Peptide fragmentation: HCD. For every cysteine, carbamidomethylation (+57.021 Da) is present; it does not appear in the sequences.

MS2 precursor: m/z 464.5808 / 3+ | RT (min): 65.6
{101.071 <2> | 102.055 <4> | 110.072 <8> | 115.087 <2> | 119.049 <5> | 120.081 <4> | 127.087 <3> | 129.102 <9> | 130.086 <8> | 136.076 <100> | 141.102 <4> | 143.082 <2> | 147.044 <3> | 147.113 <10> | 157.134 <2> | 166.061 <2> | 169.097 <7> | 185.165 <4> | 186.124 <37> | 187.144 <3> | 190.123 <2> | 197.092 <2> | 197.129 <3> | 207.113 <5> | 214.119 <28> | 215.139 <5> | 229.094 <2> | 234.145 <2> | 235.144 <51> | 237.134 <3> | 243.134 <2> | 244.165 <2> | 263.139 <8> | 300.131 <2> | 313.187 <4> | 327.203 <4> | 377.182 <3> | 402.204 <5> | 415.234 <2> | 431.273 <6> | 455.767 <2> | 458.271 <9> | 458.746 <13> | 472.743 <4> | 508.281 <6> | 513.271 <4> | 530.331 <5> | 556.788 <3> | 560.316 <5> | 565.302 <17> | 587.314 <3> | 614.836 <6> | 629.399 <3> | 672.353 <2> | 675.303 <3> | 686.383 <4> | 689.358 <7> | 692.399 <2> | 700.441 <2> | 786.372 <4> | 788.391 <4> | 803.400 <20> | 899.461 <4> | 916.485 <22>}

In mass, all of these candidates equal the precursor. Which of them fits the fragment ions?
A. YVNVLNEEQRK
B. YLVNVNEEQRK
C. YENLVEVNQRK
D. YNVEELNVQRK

Choice A, YVNVLNEEQRK. Matches among the b and y ions: 13 for A, 7 for B, 3 for C and 6 for D.

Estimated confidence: confident, 99%
Peak assignments:
y1	147.113
y3	431.273
y4	560.316
y5	689.358
y6	803.400
y6^2	402.204
y7	916.485
y7^2	458.746
y8^2	508.281
y9^2	565.302
y10^2	614.836
b2	263.139
b3	377.182
y1-H2O	129.102
y1-NH3	130.086
y6-NH3	786.372
y7-NH3	899.461
y9-NH3^2	556.788
a2	235.144
int(VN-CO)	186.124
int(VN)	214.119
int(VNV)	313.187
int(NVL)	327.203
immonium Q	101.071
immonium E	102.055
immonium Y	136.076